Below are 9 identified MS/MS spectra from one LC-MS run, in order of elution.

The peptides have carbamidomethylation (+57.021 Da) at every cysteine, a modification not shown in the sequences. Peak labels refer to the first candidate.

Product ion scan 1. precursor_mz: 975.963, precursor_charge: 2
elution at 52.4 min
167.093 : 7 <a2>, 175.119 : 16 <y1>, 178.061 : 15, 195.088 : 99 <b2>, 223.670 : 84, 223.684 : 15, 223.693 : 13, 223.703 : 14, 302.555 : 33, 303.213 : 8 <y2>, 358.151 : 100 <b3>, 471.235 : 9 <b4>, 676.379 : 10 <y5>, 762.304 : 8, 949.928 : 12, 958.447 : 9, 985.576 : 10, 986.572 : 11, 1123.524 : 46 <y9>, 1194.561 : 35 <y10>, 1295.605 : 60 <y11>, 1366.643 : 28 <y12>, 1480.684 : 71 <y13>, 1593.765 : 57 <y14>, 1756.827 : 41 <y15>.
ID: GHYLNATAGTCEEMIKR
Certainty: almost certain, 99%
Alternative assignments: none found
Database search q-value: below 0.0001

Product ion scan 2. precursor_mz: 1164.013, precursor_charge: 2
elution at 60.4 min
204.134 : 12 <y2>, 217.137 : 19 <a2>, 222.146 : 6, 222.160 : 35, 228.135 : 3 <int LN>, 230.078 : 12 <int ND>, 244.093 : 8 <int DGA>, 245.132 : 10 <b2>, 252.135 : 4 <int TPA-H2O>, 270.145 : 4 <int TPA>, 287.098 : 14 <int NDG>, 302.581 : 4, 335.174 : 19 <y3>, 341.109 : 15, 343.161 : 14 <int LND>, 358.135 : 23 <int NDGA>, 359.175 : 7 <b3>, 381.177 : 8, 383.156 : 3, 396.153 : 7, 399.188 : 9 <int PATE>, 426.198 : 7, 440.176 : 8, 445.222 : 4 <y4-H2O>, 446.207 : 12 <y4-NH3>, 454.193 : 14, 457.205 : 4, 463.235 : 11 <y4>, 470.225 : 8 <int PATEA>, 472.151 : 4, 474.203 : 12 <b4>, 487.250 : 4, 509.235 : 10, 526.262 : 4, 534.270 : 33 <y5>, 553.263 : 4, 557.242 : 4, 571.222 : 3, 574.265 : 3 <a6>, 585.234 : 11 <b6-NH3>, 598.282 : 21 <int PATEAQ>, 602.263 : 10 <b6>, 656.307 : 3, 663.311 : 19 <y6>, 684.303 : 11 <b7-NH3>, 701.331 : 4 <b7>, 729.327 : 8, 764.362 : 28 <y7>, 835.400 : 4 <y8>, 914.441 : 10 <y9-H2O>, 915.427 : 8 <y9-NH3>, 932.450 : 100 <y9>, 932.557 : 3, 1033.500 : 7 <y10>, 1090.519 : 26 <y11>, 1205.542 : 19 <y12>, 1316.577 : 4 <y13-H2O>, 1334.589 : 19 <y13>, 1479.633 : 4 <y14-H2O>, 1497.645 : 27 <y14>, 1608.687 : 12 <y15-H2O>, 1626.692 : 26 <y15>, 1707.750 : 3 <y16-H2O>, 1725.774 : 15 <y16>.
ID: MLNDGAVEYEDGTPATEAQMGK
Certainty: almost certain, 99%
Alternative assignments: none found
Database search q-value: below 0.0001

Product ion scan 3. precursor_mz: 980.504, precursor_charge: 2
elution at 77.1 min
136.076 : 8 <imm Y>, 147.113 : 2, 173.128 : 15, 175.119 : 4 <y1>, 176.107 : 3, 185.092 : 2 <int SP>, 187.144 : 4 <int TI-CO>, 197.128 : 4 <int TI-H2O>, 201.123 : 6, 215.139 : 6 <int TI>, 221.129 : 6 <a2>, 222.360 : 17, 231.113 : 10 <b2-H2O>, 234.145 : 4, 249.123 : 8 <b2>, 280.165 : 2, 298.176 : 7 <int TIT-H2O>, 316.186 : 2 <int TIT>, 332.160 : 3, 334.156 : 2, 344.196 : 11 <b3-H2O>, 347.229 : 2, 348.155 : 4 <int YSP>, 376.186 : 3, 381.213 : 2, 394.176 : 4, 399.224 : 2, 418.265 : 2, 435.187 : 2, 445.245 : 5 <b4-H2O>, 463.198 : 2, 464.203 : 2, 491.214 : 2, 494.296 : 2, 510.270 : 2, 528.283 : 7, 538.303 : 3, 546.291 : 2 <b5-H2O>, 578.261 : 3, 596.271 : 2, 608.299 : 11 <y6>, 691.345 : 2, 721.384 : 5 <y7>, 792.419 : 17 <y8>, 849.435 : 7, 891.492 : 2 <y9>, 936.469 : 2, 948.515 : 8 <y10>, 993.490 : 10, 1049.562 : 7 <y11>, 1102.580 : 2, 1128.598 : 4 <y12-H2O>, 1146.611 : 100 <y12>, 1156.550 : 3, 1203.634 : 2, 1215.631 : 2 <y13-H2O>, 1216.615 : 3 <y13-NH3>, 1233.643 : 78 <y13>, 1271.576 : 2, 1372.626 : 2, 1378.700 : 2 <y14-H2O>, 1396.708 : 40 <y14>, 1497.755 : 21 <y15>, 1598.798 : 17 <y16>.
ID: FTITTYSPTGVAITSSGTR
Certainty: almost certain, 99%
Alternative assignments: none found
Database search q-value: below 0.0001

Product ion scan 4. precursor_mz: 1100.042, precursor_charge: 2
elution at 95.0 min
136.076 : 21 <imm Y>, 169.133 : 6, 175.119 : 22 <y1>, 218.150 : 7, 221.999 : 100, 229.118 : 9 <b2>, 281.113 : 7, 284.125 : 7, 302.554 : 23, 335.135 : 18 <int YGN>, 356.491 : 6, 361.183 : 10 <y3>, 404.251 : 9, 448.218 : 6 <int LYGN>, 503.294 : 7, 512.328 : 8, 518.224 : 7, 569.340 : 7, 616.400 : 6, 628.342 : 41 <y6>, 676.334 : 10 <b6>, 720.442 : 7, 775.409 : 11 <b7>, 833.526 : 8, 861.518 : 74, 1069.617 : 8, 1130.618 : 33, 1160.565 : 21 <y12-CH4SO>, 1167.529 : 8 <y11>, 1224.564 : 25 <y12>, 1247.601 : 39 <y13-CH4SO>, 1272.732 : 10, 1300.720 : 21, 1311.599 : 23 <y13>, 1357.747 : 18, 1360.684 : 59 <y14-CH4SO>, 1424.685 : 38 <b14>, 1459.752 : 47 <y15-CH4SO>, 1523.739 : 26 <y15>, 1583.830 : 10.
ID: DLYGNIVLSGGSTM[Oxidation]FPGIADR
Certainty: almost certain, 99%
Alternative assignments: none found
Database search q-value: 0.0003
Likely co-fragmented peptide: RYTITLLPGDGIGPEVISVAK [z=2] - y2 218.150, y4 404.251, y6 616.400, b7 861.518, b10 1130.618, b12 1300.720, b13 1357.747

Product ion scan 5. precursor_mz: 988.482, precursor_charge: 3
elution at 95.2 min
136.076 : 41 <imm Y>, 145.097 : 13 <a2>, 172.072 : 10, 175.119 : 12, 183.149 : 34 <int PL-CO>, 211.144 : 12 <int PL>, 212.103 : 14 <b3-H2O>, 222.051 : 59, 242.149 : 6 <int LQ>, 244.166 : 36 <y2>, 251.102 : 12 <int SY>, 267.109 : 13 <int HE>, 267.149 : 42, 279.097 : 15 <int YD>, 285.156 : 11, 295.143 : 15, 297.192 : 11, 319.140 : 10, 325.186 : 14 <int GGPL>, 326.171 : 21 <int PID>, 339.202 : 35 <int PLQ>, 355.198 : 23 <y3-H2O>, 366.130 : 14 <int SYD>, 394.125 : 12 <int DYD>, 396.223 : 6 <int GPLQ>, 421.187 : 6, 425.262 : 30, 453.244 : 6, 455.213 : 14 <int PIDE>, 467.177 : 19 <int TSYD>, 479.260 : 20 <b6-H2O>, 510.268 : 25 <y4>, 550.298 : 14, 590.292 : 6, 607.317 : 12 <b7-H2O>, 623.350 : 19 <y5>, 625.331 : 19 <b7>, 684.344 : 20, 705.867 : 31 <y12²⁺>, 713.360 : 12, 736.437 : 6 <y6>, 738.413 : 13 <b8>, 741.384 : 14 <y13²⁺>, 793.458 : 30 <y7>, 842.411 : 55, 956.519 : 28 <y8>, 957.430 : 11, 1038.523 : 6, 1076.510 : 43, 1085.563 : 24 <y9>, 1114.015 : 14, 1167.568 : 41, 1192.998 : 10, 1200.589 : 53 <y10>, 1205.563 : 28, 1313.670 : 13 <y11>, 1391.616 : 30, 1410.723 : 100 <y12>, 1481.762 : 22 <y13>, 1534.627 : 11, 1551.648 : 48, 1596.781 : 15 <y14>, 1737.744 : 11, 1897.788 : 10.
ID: TAGGPLQITSYDYDAPIDEYGLLHEPK
Certainty: almost certain, 99%
Alternative assignments: none found
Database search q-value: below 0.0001

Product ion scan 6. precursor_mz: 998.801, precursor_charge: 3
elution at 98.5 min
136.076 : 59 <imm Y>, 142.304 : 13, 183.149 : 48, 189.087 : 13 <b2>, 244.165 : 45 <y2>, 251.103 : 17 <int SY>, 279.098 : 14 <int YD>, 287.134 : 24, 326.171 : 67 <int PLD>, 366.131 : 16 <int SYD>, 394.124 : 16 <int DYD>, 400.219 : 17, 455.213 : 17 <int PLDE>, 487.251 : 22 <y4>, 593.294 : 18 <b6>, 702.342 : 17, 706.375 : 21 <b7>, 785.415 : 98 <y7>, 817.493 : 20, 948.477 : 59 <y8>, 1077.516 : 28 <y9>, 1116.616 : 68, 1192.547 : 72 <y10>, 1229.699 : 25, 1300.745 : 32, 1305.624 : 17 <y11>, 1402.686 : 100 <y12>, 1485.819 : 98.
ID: TSSGLFIATSYDYDAPLDEYGLQNEPK
Certainty: highly likely, 90%
Alternative assignments: none found
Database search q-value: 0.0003
Likely co-fragmented peptide: SAQLIGQAIANNPAFITLR [z=2] - b3 287.134, b4 400.219, y7 817.493, y10 1116.616, y11 1229.699, y14 1485.819

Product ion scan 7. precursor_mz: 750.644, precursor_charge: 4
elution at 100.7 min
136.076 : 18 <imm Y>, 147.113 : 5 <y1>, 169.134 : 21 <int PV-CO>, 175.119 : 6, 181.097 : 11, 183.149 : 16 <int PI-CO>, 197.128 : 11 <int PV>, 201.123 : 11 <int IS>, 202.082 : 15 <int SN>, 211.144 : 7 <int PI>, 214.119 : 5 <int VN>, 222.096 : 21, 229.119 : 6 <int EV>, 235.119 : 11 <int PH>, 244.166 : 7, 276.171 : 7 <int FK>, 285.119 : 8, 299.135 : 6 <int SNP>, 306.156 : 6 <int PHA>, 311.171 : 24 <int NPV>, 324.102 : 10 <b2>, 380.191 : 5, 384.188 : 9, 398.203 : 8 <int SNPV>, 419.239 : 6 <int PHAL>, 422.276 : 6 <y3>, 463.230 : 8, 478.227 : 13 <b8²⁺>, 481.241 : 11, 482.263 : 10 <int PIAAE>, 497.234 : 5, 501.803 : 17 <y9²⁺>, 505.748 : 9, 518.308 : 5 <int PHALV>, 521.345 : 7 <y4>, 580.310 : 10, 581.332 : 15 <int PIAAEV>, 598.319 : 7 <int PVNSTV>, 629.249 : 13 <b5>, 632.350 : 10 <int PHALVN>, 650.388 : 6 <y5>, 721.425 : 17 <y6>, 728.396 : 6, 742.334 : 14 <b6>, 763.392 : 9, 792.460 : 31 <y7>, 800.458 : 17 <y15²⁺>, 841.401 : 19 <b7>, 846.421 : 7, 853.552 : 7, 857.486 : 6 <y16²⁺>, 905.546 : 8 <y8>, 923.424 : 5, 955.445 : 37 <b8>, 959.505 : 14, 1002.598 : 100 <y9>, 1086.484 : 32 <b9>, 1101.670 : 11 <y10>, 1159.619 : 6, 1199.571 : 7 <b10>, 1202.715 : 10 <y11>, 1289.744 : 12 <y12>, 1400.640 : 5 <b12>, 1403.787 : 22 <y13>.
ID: YCPHALVNMISNPVNSTVPIAAEVFKK
Certainty: almost certain, 99%
Alternative assignments: none found
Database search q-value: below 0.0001

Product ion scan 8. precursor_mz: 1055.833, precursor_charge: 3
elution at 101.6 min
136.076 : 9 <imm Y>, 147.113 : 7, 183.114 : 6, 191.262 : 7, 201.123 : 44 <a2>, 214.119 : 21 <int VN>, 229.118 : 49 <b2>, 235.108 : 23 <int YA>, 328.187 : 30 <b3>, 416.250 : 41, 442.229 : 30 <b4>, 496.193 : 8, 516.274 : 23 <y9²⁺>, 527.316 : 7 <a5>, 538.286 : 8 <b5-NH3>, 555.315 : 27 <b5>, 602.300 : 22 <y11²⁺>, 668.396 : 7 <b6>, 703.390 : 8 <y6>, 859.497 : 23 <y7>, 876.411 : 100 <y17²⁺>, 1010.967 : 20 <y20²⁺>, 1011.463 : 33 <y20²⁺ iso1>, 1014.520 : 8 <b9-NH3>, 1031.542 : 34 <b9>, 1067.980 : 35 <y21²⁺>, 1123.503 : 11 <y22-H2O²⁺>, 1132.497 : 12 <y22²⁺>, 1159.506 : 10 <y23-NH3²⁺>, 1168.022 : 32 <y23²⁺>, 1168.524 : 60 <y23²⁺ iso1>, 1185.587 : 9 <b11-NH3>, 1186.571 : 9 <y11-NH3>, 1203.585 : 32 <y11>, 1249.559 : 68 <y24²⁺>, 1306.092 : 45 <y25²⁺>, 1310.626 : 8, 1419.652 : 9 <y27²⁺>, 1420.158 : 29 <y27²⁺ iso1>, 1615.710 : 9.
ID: DLVNILYAENGPDFGAASDGDGDRNMILGR
Certainty: highly likely, 90%
Alternative assignments: none found
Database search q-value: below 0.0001

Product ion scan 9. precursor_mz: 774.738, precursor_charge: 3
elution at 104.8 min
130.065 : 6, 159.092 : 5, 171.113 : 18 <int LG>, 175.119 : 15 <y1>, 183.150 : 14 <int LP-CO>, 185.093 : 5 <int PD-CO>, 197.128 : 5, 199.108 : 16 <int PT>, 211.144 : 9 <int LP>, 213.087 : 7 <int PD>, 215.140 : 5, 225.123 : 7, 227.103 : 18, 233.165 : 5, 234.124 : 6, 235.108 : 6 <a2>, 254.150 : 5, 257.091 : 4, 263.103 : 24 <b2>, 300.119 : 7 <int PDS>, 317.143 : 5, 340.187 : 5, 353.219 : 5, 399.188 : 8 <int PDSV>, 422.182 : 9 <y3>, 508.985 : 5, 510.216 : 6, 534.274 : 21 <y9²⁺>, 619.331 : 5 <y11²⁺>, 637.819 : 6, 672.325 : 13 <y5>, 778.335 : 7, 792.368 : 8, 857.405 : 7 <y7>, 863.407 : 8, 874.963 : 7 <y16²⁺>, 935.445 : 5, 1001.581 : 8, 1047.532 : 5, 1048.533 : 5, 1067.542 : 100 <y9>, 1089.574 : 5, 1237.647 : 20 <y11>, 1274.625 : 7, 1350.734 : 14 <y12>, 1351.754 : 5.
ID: FDLPTPDSVLGLPIGQHISCR
Certainty: highly likely, 90%
Alternative assignments: none found
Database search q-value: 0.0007

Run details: Taxonomy: Cajanus cajan. Conditions of this sample: material: leaf. Enzyme used for proteolysis: trypsin. The peptides were measured on Q Exactive HF.